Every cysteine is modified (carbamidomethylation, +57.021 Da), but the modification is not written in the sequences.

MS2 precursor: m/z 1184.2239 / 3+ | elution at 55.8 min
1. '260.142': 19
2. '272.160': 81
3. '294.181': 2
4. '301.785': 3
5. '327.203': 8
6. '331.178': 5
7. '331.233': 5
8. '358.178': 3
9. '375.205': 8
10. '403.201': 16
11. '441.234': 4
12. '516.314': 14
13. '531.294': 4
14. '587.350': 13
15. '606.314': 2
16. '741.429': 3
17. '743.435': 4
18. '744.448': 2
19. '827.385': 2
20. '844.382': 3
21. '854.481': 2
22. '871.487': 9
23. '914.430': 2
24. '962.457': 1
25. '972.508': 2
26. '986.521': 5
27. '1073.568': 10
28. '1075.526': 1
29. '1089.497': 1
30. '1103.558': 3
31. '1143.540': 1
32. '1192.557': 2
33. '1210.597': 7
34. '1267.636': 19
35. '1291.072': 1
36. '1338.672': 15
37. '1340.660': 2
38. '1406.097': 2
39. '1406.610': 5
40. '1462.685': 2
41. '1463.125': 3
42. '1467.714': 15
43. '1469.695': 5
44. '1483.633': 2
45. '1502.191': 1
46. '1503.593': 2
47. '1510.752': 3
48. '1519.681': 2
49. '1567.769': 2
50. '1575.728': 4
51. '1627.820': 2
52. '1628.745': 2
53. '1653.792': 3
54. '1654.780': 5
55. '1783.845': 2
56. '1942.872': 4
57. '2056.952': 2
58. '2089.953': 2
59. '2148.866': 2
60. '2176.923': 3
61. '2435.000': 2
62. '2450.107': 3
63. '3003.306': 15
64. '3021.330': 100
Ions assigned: 331.233 (y3); 516.314 (y5); 587.350 (y6); 294.181 (y6^2+); 743.435 (y8); 871.487 (y9); 986.521 (y10); 1073.568 (y11); 1210.597 (y12); 1267.636 (y13); 1338.672 (y14); 1467.714 (y15); 1653.792 (y17); 1942.872 (y19); 2089.953 (y20); 272.160 (b3); 403.201 (b4); 531.294 (b5); 741.429 (b7); 854.481 (y9-17); 3003.306 (y29-17); 1502.191 (y29-17^2+); 375.205 (a4); 260.142 (internal-MK); 331.178 (internal-AMK); 441.234 (internal-PITE)
Assignment: SIAMKPITEMSNASFCESVEAGHSDQGVAGQIAK - 99%
Modifications: only the fixed ones | Formula: C148H240N42O53S3 | Calculated monoisotopic mass: 3549.6538 Da | Mass error: -1.1 ppm | Bond coverage: 18 of 33 | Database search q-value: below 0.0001 | Protein match: 3'(2'),5'-bisphosphate nucleotidase (SMACR_00652, A0A8S8ZY43) | Residues: 297-330 | Neutral mass: 3549.650 Da

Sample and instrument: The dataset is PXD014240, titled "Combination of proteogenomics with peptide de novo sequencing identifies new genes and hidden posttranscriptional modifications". Species: Sordaria macrospora. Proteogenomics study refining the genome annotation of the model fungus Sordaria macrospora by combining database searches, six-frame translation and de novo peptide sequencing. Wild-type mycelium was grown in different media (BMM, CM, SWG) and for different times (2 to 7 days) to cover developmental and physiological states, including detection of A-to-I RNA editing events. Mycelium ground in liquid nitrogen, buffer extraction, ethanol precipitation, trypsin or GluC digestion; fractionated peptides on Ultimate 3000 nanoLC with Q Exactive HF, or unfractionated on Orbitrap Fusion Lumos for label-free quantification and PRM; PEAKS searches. Conditions of this sample: strain: R19027 (wild type); genotype: wild type; genome: PRJNA391581; material: mycelium; time: 7 days; medium: BMM liquid medium; method: trypsin digestion, pH 8. Proteins were digested with trypsin.